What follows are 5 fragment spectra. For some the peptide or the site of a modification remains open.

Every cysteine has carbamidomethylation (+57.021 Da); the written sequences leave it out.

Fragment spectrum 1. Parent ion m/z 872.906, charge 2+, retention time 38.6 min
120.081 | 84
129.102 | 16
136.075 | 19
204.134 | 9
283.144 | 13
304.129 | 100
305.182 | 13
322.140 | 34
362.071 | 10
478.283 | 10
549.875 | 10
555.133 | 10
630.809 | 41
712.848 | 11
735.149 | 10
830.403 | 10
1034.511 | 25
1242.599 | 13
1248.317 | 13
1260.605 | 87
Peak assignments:
204.13 → y2
305.18 → y3
1034.51 → y10
1260.61 → y12
630.81 → y12^2
322.14 → b3
129.10 → y1-18
1242.60 → y12-18
304.13 → b3-18
120.08 → F immonium
136.08 → Y immonium
Possible peptides:
  SSFYPEGDQETAKTGK (90%)
Mods: none
From protein: Bcl-2-associated transcription factor 1 (Bclaf1, Q8K019)
Order not shown by the fragments: S1-F3, P5-E6, G7-K13, G15-K16

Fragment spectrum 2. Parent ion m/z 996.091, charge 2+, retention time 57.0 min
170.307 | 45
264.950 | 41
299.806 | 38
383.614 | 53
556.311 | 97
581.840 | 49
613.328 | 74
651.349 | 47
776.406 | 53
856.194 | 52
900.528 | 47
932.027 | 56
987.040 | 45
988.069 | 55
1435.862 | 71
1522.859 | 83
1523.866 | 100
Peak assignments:
556.31 → y6
613.33 → y7
776.41 → y8
1522.86 → y15
1435.86 → b14
1523.87 → y15 M+1
Possible peptides:
  AIGVKPPRGILLYGPPGTGK (60%)

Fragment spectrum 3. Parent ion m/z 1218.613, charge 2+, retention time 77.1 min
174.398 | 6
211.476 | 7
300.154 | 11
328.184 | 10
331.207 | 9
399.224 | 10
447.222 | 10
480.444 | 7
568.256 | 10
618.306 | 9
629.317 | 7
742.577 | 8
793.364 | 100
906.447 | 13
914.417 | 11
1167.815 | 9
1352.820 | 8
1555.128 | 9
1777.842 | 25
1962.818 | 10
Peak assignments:
568.26 → y5
793.36 → y8
906.45 → y9
1777.84 → y18
328.18 → b3
399.22 → b4
300.15 → internal-LDA
447.22 → internal-DALF
Possible peptides:
  VLDALFPCVQGGTTAIPGAFGCGK (90%)
Mods: only the fixed ones
From protein: V-type proton ATPase catalytic subunit A (Atp6v1a, P50516)
Order not shown by the fragments: V1-D3, L5-F6, P7-A15, P17-A19, F20-K24

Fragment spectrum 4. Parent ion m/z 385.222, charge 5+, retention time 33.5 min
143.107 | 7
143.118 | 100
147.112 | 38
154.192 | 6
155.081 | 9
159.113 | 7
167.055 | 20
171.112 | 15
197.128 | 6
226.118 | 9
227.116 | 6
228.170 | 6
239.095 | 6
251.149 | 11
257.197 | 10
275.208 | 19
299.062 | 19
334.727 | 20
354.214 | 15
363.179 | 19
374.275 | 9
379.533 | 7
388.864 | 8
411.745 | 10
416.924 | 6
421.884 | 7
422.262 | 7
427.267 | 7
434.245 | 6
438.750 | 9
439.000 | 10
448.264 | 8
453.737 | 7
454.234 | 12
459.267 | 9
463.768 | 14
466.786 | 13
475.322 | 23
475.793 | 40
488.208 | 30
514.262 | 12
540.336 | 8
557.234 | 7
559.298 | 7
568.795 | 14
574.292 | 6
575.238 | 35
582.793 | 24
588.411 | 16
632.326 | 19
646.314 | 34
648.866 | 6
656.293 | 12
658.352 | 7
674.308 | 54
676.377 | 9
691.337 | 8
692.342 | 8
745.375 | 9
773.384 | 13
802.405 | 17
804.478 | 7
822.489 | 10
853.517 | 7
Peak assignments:
147.11 → y1
275.21 → y2
374.28 → y3
475.32 → y4
159.11 → y4^3
588.41 → y5
853.52 → y8
427.27 → y8^2
475.79 → y9^2
422.26 → y12^3
171.11 → b2
257.20 → y2-18
466.79 → y9-18^2
143.12 → a2
226.12 → internal-PGA
354.21 → internal-KPGA
363.18 → internal-PGAH
488.21 → internal-SRED
Possible peptides:
  AVSREDSVKPGAHLTVKK (99%)
Mods: none
Order not shown by the fragments: A1-V2, S3-D6, S7-K9, G11-H13

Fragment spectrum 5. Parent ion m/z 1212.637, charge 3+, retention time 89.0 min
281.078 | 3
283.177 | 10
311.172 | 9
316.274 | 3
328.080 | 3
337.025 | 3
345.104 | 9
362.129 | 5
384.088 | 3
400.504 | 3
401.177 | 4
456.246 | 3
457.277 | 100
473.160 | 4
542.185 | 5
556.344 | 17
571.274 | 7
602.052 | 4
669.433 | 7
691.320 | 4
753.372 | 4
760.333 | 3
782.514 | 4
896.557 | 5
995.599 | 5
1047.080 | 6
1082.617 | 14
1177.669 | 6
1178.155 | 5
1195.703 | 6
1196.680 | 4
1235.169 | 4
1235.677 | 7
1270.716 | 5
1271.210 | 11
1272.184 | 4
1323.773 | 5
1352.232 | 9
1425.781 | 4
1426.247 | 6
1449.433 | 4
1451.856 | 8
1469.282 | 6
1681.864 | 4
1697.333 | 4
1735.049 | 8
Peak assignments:
457.28 → y5
556.34 → y6
669.43 → y7
782.51 → y8
896.56 → y9
1082.62 → y11
1195.70 → y12
1323.77 → y13
1451.86 → y14
1735.05 → y17
1177.67 → y22^2
1352.23 → y25^2
1425.78 → y26^2
1469.28 → y27^2
456.25 → b4
571.27 → b5
311.17 → internal-VPGG
345.10 → internal-NDD
473.16 → internal-NDDQ
Possible peptides:
  IINDDQSFYADVYLEDGLIKQIGENLIVPGGVK (99%)
Mods: none
From protein: Dihydropyrimidinase-related protein 1 (Crmp1, P97427)
Order not shown by the fragments: I1-D4, Y9-D11, V12-D16, G17-I19, G23-E24, P29-K33

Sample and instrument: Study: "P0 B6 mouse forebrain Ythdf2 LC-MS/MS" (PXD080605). Sample: Mus musculus. Proteolysis: trypsin. MS instrument: Q Exactive Plus | fragmentation: HCD.